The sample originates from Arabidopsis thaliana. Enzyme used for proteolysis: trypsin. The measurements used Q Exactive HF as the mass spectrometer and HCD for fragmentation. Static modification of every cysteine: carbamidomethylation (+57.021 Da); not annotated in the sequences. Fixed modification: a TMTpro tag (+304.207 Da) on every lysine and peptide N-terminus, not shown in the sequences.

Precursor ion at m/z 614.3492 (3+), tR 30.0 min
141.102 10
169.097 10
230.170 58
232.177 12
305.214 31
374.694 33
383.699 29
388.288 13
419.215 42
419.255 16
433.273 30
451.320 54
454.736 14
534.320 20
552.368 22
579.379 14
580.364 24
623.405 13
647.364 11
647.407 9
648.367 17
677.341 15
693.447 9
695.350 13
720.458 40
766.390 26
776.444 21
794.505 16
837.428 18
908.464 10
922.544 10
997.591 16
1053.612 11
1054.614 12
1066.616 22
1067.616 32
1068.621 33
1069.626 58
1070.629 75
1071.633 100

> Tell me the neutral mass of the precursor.
1840.026 Da, obtained as 3 × (m/z − 1.00728).

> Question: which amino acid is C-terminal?
K, that is, lysine.

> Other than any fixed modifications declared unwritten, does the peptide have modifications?
No reportable modification.

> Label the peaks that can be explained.
451.32 [y1], 552.37 [y2], 623.41 [y3], 720.46 [y4], 695.35 [b4], 766.39 [b5], 837.43 [b6], 908.46 [b7], 677.34 [b4-H2O], 305.21 [cleaved tag]

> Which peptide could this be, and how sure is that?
{"TDSSAAAAAAPATK": 0.99}

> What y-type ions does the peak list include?
y1, y2, y3 and y4.

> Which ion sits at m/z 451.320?
m/z 451.320 is identified as y1, representing the last residue (K), charge 1+.